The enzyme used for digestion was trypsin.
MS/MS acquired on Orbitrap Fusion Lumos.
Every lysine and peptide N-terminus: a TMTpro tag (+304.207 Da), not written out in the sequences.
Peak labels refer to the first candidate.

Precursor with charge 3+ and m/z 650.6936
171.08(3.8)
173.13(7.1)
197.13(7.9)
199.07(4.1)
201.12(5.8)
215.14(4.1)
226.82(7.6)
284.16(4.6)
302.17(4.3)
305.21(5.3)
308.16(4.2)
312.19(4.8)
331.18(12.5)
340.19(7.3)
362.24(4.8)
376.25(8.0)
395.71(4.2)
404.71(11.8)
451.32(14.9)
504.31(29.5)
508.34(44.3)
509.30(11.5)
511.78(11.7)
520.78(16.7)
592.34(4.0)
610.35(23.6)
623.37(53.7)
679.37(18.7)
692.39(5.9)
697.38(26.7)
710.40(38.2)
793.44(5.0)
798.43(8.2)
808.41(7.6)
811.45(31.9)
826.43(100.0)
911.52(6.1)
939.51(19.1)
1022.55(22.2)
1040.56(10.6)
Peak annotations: 451.32: y1, 508.34: y2, 623.37: y3, 312.19: y3^2, 710.40: y4, 811.45: y5, 362.24: b1, 509.30: b2, 610.35: b3, 697.38: b4, 826.43: b5, 939.51: b6, 1040.56: b7, 692.39: y4-H2O, 793.44: y5-H2O, 592.34: b3-H2O, 679.37: b4-H2O, 808.41: b5-H2O, 1022.55: b7-H2O, 798.43: a5, 911.52: a6, 173.13: TV-CO internal, 197.13: IT-H2O internal, 201.12: TV internal, 215.14: IT internal, 284.16: TVT-H2O internal, 302.17: TVT internal, 305.21: tag ion
Shortlist:
1) GFTSEITVTSN[+0.9840]GK | 99%
Chemical formula: C73[13C]14H142N16[15N]4O29; Mass error: -0.7 ppm; Explained intensity: 80%; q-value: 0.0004; Measured neutral mass: 1949.059 Da